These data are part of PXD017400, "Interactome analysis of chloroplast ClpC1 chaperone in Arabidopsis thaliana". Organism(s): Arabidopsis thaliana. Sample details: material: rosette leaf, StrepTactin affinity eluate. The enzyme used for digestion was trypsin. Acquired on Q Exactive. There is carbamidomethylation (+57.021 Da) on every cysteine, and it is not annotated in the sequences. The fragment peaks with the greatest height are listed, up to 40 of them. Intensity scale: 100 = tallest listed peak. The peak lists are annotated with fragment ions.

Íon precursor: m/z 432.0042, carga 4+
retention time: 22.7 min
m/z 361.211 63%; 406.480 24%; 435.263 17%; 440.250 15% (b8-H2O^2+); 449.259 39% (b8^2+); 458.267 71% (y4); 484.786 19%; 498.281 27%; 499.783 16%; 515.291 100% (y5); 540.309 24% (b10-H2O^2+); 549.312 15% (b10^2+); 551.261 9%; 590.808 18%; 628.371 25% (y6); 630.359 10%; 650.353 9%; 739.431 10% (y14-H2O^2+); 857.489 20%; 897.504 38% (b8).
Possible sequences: {"TKEPKVDVVTLGPSVR": "90%"}
PTMs: none; Elemental formula: C76H133N21O24; Explained intensity: 59%; Precursor neutral mass: 1723.988 Da